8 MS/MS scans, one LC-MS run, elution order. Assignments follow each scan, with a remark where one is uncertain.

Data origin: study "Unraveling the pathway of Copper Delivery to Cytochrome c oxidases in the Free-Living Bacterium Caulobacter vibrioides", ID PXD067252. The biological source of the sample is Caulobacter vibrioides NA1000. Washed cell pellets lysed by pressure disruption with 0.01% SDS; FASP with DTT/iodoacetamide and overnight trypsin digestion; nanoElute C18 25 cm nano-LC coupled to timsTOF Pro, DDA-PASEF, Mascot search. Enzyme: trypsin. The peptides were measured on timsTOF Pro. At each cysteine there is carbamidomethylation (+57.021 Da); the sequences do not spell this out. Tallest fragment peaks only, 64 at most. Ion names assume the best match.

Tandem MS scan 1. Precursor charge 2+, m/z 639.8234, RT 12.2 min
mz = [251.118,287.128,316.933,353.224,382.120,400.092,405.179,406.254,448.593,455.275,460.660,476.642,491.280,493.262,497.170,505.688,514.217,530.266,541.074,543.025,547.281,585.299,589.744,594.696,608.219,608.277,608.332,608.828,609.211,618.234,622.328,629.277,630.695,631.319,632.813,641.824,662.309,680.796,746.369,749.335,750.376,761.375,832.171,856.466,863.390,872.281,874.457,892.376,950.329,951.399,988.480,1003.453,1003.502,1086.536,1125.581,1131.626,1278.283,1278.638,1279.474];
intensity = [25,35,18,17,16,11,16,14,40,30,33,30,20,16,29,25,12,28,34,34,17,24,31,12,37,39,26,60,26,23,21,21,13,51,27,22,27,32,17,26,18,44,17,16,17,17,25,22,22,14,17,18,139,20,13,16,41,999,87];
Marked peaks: 547.281 = y4 | 662.309 = y5 | 761.375 = y6 | 874.457 = y7 | 405.179 = b3 | 1278.638 = p
Top candidate: M[Oxidation]KEIVDRDEK, probability 0.90
Modifications: oxidation on M1
Formula: C52H91N15O20S
Cleavages seen: 4 of 9

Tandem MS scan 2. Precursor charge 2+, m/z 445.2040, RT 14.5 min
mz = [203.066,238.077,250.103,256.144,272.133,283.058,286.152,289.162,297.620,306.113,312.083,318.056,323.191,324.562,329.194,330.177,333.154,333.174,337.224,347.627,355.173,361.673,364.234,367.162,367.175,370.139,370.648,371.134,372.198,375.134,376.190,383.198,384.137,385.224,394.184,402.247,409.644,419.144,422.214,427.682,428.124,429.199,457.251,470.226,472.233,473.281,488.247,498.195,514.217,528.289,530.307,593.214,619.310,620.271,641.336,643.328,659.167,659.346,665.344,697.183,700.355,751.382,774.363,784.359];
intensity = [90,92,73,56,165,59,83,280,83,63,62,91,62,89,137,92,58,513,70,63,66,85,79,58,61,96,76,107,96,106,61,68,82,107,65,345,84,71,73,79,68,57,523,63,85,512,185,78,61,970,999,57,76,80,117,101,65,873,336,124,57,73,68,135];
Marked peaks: 289.162 = y2 | 402.247 = y3 | 473.281 = y4 | 530.307 = y5 | 659.346 = y6 | 330.177 = y6^2+ | 774.363 = y7 | 272.133 = y2-NH3 | 385.224 = y3-NH3 | 641.336 = y6-H2O | 203.066 = a2
Top candidate: DDEGALNR, probability 0.99
Modifications: none
Formula: C34H56N12O16
Cleavages seen: 6 of 7

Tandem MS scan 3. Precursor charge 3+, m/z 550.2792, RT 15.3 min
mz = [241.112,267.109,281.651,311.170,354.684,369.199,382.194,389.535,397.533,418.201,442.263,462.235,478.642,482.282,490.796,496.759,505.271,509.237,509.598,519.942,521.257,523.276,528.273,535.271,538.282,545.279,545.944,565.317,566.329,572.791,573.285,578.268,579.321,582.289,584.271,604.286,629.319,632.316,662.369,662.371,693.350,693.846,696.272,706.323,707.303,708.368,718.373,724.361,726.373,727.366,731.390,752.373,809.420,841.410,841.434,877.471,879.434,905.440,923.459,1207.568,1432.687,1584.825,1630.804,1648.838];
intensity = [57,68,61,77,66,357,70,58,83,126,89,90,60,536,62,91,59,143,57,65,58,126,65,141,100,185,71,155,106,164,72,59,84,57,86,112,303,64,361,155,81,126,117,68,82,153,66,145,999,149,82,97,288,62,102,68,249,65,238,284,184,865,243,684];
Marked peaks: 369.199 = y3 | 482.282 = y4 | 629.319 = y5 | 726.373 = y6 | 1207.568 = y10 | 604.286 = y10^2+ | 442.263 = b4 | 579.321 = b5 | 708.368 = b6 | 354.684 = b6^2+ | 809.420 = b7 | 923.459 = b8 | 462.235 = b8^2+ | 584.271 = b10^2+ | 565.317 = y5-CH4SO | 662.371 = y6-CH4SO | 1432.687 = y12-NH3 | 311.170 = b3-H2O | 281.651 = b5-NH3^2+ | 905.440 = b8-H2O | 632.316 = b11-NH3^2+ | 267.109 = internal HE | 509.237 = internal ELHE
Top candidate: AKELHETNPM[Oxidation]LGHR, probability 0.99
Modifications: oxidation on M10
Formula: C69H113N23O22S
Cleavages seen: 8 of 13

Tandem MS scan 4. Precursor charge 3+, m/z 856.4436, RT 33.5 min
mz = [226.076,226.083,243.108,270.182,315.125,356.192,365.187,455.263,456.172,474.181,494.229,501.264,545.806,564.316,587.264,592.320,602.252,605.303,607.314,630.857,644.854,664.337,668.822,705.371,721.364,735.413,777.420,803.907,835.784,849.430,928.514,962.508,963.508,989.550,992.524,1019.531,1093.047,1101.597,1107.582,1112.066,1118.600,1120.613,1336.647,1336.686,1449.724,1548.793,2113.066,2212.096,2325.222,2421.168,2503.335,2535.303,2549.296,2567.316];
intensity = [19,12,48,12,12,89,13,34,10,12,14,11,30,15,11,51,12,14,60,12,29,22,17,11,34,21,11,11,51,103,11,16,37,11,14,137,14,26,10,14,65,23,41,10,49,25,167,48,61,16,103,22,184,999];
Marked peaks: 365.187 = y3 | 494.229 = y4 | 607.314 = y5 | 735.413 = y6 | 992.524 = y8 | 1336.647 = y12 | 668.822 = y12^2+ | 1449.724 = y13 | 1548.793 = y14 | 2113.066 = y20 | 2212.096 = y21 | 2325.222 = y22 | 243.108 = b2 | 356.192 = b3 | 455.263 = b4 | 592.320 = b5 | 721.364 = b6 | 849.430 = b8 | 962.508 = b9 | 1019.531 = b10 | 1118.600 = b11 | 644.854 = b13^2+ | 928.514 = y8-CH4SO | 226.083 = b2-NH3 | 501.264 = b10-H2O^2+ | 2567.316 = p | 270.182 = internal IGV | 474.181 = internal TDEQ
Top candidate: NQIVHEGAIGVLGATDEQKLEM[Oxidation]AK, probability 0.99
Modifications: oxidation on M22
Formula: C109H183N31O38S
Cleavages seen: 16 of 23

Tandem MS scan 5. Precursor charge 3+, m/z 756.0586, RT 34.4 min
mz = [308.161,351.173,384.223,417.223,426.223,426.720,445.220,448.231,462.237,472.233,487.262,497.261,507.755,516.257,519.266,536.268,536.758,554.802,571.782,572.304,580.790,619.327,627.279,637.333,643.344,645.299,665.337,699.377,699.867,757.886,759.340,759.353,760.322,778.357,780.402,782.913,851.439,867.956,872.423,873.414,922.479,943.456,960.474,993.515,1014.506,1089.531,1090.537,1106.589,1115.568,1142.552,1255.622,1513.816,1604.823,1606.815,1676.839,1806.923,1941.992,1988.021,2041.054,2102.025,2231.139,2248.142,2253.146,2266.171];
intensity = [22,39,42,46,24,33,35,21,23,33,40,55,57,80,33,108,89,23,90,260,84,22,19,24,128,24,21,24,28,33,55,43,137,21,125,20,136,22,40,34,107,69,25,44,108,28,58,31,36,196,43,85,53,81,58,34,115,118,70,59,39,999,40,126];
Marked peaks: 572.304 = y6 | 643.344 = y7 | 780.402 = y8 | 851.439 = y9 | 426.223 = y9^2+ | 922.479 = y10 | 993.515 = y11 | 497.261 = y11^2+ | 1106.589 = y12 | 1941.992 = y21 | 2041.054 = y22 | 1089.531 = b11 | 580.790 = b12^2+ | 637.333 = b13^2+ | 417.223 = y9-H2O^2+ | 308.161 = b3-NH3 | 445.220 = b4-NH3 | 516.257 = b5-NH3 | 645.299 = b6-NH3 | 759.340 = b7-H2O | 760.322 = b7-NH3 | 872.423 = b8-H2O | 873.414 = b8-NH3 | 943.456 = b9-H2O | 472.233 = b9-H2O^2+ | 1014.506 = b10-H2O | 507.755 = b10-H2O^2+ | 536.268 = b11-H2O^2+ | 536.758 = b11-NH3^2+ | 1142.552 = b12-H2O | 571.782 = b12-H2O^2+ | 1606.815 = b17-NH3 | 1676.839 = b18-H2O | 1988.021 = b22-NH3 | 2266.171 = p
Top candidate: QPVHAEDLAAGALAAAHAPAAADK, probability 0.99
Modifications: none
Formula: C98H156N30O32
Cleavages seen: 10 of 23

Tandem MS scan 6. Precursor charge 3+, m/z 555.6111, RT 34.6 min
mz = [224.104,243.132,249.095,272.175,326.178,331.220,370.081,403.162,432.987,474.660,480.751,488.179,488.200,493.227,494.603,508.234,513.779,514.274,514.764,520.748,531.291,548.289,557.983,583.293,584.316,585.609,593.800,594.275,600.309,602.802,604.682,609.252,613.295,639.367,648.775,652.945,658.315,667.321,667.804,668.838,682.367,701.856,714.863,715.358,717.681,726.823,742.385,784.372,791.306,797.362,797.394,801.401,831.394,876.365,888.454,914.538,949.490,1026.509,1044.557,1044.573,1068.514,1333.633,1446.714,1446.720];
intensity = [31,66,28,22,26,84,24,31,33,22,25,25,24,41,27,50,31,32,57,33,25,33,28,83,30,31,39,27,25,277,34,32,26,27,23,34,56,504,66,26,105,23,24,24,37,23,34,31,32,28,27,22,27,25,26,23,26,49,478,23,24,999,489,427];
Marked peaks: 331.220 = y2 | 1044.557 = y9 | 602.802 = y10^2+ | 1333.633 = y11 | 667.321 = y11^2+ | 1446.714 = y12 | 797.394 = y13^2+ | 583.293 = y5-NH3 | 682.367 = y6-NH3 | 513.779 = y9-H2O^2+ | 514.274 = y9-NH3^2+ | 593.800 = y10-H2O^2+ | 658.315 = y11-H2O^2+ | 714.863 = y12-H2O^2+ | 715.358 = y12-NH3^2+ | 243.132 = internal IE | 403.162 = internal IEC | 488.179 = internal ECPT
Top candidate: AFIECPTFVGPDRR, probability 0.90
Modifications: only the fixed ones
Formula: C74H113N21O21S
Cleavages seen: 6 of 13

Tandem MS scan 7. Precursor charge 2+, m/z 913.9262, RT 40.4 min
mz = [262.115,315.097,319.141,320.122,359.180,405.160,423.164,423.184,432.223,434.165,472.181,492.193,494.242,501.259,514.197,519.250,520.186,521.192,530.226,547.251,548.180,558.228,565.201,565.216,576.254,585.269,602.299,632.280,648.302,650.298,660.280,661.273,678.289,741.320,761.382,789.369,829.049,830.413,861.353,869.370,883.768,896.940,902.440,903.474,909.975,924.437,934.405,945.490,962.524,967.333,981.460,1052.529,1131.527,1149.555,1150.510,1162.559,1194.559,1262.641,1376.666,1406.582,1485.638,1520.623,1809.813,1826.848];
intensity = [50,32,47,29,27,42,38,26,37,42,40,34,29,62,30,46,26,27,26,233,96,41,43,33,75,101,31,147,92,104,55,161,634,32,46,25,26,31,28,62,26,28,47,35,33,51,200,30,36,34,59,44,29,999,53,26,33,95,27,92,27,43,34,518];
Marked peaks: 648.302 = y6 | 761.382 = y7 | 924.437 = y8 | 981.460 = y9 | 1149.555 = y11 | 1262.641 = y12 | 1376.666 = y13 | 565.201 = b5 | 678.289 = b6 | 1131.527 = y11-H2O | 548.180 = b5-NH3 | 660.280 = b6-H2O | 661.273 = b6-NH3 | 650.298 = a6 | 319.141 = internal GFN | 320.122 = internal DGF | 432.223 = internal GFNL | 434.165 = internal DGFN
Top candidate: MDGFNLPAGYLASDEAR, probability 0.90
Modifications: none
Formula: C79H119N21O27S
Cleavages seen: 7 of 16

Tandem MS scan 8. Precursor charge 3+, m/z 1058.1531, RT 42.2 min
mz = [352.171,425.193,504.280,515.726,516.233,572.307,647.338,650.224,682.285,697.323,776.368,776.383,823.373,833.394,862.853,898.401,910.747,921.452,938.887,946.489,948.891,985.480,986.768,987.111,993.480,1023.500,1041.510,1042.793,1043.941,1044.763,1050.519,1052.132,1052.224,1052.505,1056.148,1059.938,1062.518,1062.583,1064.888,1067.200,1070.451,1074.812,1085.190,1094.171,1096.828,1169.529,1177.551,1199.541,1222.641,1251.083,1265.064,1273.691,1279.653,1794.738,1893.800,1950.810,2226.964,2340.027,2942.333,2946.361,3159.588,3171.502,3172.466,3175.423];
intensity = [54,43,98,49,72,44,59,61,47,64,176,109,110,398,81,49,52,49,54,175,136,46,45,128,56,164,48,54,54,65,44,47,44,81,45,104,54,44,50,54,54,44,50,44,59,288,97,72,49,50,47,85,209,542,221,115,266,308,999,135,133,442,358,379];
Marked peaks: 647.338 = y6 | 776.383 = y7 | 833.394 = y8 | 946.489 = y9 | 1222.641 = y11 | 1279.653 = y12 | 697.323 = b7 | 1794.738 = b16 | 1893.800 = b17 | 1950.810 = b18 | 2226.964 = b20 | 2340.027 = b21 | 1265.064 = y23-H2O^2+ | 938.887 = b17-NH3^2+ | 1052.132 = p-H2O^3+ | 3172.466 = p
Top candidate: M[Oxidation]GIHGNATCVMQYDEAVGYLIGEENSGLK, probability 0.45; else MGIHGNATCVM[Oxidation]QYDEAVGYLIGEENSGLK, probability 0.45
Localization is not certain.